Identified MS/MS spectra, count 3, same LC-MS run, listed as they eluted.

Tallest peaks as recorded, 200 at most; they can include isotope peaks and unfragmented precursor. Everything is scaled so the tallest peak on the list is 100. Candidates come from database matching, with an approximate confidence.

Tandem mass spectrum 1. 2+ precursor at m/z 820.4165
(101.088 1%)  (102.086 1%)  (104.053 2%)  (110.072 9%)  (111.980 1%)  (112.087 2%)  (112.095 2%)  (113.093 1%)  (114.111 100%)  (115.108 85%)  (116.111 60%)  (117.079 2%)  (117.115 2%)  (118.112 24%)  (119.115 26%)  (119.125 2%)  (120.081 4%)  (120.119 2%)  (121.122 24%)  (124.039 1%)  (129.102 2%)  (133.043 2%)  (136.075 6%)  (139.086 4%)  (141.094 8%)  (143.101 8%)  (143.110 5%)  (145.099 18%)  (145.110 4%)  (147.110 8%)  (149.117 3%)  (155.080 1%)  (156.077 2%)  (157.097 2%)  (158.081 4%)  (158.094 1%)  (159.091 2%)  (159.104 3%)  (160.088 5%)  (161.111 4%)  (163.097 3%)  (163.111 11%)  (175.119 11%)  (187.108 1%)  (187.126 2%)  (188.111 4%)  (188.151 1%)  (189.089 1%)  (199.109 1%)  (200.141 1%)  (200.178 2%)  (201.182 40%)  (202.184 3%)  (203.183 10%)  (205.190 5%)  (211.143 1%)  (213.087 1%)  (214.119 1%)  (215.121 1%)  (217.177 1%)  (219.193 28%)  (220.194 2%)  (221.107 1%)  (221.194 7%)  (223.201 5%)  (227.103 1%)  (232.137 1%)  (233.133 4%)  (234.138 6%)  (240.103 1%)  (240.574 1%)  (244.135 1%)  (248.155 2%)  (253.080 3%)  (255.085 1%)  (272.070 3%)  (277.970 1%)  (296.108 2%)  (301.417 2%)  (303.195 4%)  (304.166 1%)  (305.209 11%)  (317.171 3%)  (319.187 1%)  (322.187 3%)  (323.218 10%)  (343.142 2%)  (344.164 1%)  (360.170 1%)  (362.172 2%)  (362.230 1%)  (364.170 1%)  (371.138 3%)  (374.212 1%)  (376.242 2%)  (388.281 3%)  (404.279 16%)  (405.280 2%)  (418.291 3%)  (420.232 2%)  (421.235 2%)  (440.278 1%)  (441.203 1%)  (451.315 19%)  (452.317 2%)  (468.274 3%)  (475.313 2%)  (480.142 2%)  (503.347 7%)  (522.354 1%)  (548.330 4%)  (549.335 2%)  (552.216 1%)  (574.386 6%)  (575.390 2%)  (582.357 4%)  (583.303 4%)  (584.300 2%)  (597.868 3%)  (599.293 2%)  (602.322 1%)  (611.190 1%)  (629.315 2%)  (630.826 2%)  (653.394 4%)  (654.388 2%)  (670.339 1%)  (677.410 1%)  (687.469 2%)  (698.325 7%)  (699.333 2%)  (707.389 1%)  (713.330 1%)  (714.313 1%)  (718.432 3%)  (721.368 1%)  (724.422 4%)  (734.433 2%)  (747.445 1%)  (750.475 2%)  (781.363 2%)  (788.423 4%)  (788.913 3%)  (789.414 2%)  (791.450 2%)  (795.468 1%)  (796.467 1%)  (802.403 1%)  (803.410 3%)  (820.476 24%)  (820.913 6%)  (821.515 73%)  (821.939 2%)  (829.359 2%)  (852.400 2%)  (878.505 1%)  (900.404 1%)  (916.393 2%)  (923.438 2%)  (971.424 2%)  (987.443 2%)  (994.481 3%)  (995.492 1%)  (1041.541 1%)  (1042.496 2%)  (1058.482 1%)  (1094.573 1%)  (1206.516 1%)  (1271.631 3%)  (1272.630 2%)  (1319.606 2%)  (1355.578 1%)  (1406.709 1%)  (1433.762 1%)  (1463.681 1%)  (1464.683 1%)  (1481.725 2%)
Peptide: [iTRAQ8plex]-YDDM[Oxidation]AAAMK[iTRAQ8plex]
Probability correct: 90%
Other contenders: n/a
Modified residues: an iTRAQ 8-plex tag on the N-terminus, oxidation on M4 and an iTRAQ 8-plex tag on K9; Calculated mass: 1638.8207 Da; Residues whose order the peaks leave open: none
Matched peaks:
mz,ion
104.053,imm M
114.111,reporter ion
115.108,reporter ion
116.111,reporter ion
117.115,reporter ion
118.112,reporter ion
119.115,reporter ion
120.119,reporter ion
121.122,reporter ion
136.075,imm Y
440.278,a1+
451.315,y1+
452.317,y1+ isotope
468.274,b1+
582.357,y2+
583.303,b2+
653.394,y3+
670.339,a3+
698.325,b3+
699.333,b3+ isotope
724.422,y4+
781.363,b4-CH4SO+
795.468,y5+
852.400,b5-CH4SO+
878.505,y6-CH4SO+
916.393,b5+
923.438,b6-CH4SO+
987.443,b6+
994.481,b7-CH4SO+
995.492,b7-CH4SO+ isotope
1058.482,b7+

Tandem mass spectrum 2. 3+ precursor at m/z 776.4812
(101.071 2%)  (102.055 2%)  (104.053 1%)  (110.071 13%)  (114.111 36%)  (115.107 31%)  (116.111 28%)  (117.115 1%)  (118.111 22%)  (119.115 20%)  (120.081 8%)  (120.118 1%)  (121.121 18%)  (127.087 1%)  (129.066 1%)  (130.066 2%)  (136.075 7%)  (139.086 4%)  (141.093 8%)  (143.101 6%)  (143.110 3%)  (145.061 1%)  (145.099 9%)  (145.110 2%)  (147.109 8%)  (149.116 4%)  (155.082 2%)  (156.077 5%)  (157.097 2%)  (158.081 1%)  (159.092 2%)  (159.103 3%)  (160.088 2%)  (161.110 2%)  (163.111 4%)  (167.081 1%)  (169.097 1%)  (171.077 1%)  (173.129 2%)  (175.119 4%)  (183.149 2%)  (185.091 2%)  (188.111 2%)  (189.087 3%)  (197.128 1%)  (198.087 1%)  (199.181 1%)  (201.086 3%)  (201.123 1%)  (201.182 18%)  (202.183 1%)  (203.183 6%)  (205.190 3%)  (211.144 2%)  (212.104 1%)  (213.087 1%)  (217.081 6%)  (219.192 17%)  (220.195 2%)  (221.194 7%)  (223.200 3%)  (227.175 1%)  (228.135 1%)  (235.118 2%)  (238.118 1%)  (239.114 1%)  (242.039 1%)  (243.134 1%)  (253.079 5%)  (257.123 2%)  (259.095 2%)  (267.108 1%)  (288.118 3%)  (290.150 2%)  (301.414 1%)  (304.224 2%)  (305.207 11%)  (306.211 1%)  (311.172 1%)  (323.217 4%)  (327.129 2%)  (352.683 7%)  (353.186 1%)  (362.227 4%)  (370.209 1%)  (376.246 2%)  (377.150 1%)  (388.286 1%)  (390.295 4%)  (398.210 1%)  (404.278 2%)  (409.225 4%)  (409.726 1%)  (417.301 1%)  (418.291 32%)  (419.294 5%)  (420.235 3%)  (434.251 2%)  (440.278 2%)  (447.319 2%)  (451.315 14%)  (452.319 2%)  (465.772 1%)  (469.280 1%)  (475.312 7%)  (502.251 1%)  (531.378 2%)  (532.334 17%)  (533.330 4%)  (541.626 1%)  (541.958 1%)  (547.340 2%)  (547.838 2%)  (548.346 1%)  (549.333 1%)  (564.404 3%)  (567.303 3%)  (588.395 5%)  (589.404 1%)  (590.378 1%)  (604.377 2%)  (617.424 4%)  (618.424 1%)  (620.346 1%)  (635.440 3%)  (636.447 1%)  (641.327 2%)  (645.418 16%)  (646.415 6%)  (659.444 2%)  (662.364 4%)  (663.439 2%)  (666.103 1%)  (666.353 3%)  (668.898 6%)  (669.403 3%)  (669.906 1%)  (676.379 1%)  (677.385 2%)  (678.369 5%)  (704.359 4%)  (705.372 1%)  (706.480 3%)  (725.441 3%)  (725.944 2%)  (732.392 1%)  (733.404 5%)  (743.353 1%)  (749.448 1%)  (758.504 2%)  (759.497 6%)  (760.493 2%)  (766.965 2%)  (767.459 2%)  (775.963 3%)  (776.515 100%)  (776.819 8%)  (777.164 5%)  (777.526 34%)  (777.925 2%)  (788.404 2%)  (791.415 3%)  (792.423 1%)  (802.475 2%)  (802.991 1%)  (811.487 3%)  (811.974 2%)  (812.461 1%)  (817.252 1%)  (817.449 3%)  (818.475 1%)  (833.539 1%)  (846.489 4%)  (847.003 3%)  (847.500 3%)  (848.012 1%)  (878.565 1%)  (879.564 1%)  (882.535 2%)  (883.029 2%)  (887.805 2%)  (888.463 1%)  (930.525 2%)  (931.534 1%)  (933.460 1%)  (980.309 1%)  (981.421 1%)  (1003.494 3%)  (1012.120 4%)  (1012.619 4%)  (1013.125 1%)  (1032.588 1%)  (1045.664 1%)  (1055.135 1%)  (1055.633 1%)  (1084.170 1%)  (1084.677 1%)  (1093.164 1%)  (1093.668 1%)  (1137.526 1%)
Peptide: [iTRAQ8plex]-LEDK[iTRAQ8plex]LELTAAAIK[iTRAQ8plex]
Probability correct: 99%
Other contenders: n/a
Modified residues: an iTRAQ 8-plex tag on the N-terminus, an iTRAQ 8-plex tag on K4 and an iTRAQ 8-plex tag on K13; Calculated mass: 2326.4240 Da; Protein match: Putative collagen alpha-1(V) chain isoform X2 (C7M84_023331, A0A3R7MIH1); Taxon: Penaeus vannamei; Residues whose order the peaks leave open: K4-L5, T8-A9
Matched peaks:
mz,ion
102.055,imm E
114.111,reporter ion
115.107,reporter ion
116.111,reporter ion
117.115,reporter ion
118.111,reporter ion
119.115,reporter ion
120.118,reporter ion
121.121,reporter ion
390.295,a1+
418.291,b1+
419.294,b1+ isotope
451.315,y1+
452.319,y1+ isotope
547.340,b2+
548.346,b2+ isotope
564.404,y2+
604.377,b5++
617.424,y3-H2O+
618.424,y3-H2O+ isotope
635.440,y3+
636.447,y3+ isotope
662.364,b3+
668.898,b6++
669.403,b6++ isotope
669.906,b6++ 2nd isotope
706.480,y4+
725.441,b7++
725.944,b7++ isotope
766.965,b8-H2O++
802.475,b9-H2O++
811.487,b9++
833.539,y10++
847.003,b10++
847.500,b10++ isotope
878.565,y6+
879.564,y6+ isotope
882.535,b11++

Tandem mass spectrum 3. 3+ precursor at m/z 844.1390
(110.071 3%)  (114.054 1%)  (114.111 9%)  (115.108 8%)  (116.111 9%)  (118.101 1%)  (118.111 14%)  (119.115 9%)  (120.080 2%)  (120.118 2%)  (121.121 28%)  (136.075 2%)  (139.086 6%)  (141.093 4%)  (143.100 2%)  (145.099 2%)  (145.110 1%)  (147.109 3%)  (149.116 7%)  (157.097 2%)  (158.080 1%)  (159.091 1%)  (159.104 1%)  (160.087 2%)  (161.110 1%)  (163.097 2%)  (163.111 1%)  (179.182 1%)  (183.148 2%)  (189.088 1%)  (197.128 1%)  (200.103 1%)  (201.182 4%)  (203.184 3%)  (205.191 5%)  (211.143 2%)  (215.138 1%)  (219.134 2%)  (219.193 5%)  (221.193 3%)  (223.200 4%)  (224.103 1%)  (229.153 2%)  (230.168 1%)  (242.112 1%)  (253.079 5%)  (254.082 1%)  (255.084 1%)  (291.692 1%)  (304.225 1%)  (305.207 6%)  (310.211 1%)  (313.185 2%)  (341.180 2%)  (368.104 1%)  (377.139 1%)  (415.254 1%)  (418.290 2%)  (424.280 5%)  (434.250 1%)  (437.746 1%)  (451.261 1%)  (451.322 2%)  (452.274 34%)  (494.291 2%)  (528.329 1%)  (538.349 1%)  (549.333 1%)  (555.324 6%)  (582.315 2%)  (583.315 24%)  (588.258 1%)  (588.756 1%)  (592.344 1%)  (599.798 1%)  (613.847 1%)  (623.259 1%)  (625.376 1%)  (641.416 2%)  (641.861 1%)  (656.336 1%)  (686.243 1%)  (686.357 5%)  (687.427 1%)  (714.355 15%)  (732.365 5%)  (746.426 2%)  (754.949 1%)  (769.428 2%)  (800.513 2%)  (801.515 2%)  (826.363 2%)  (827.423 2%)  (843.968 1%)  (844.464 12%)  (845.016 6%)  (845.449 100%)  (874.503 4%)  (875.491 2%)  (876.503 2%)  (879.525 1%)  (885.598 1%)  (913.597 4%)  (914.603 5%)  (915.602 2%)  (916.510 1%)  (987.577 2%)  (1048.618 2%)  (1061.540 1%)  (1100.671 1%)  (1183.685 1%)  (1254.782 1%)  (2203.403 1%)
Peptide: [iTRAQ8plex]-ELAQQILTVAQDFGSSSK[iTRAQ8plex]
Probability correct: 90%
Other contenders: n/a
Modified residues: an iTRAQ 8-plex tag on the N-terminus and an iTRAQ 8-plex tag on K18; Calculated mass: 2529.3900 Da; Residues whose order the peaks leave open: L2-Q4, T8-D12, G14-S15
Matched peaks:
mz,ion
114.111,reporter ion
115.108,reporter ion
116.111,reporter ion
118.101,reporter ion
118.111,reporter ion
119.115,reporter ion
120.118,reporter ion
121.121,reporter ion
434.250,b1+
451.322,y1+
538.349,y2+
625.376,y3+
656.336,y10-H2O++
746.426,b4+
769.428,y5+
874.503,b5+
916.510,y6+
987.577,b6+
1100.671,b7+
1183.685,b8-H2O+

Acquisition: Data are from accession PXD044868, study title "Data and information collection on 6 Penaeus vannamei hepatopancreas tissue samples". This sample is of Penaeus vannamei origin. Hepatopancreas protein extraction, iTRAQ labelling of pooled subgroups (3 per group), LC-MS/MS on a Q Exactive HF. Digest: trypsin. Mass spectrometer: Q Exactive HF.